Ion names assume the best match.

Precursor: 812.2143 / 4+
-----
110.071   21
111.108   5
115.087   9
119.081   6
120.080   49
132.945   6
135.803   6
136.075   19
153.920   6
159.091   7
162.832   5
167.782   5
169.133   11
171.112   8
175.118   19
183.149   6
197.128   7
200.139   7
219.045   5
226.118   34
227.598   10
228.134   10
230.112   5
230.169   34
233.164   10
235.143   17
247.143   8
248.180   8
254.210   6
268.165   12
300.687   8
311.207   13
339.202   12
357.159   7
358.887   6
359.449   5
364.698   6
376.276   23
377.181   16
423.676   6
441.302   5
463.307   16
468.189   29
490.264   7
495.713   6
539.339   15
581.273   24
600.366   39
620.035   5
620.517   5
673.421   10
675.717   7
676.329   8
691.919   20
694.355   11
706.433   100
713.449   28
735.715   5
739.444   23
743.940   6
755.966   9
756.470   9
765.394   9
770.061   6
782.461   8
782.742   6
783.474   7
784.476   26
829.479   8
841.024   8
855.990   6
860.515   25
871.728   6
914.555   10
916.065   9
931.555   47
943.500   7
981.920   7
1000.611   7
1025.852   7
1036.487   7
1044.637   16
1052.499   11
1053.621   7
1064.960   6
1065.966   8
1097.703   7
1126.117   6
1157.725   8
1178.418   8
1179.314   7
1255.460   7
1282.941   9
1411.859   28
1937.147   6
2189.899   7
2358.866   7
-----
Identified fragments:
- 175.12: y1 +R
- 739.44: y7
- 1411.86: y11
- 706.43: y11++
- 755.97: y12++ +V
- 784.48: y13++ +G
- 841.02: y14++ +L
- 914.56: y15++ +F
- 377.18: b3 +YVN
- 490.26: b4 +L
- 676.33: b6 +EG
- 1052.50: b9 +FTQ
- 235.14: a2
- 268.17: int. PVA
- 673.42: int. PFAK(tmt)
- 120.08: imm(F)
- 136.08: imm(Y)
- 230.17: tag ion
- 756.47: y12++ isotope
Proposed peptide: YVNLEGFTQPVAVFLGVPFAK(tmt)PPLGSLR (90%)
PTMs: a TMT 6/10/11-plex tag on K21; Monoisotopic mass: 3244.8215 Da; Error: +2.0 ppm; Explained intensity: 34%; Backbone bonds with an ion: 11 of 27; Protein: Carboxylesterase 1D (Ces1d, Q8VCT4)

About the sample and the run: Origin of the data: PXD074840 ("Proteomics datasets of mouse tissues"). Species sampled: Mus musculus. Sample conditions: strain: C57BL/6N; sex: male and female mixed in TMT set. Proteins were digested with trypsin. Run on Orbitrap Exploris 240, fragmented with HCD.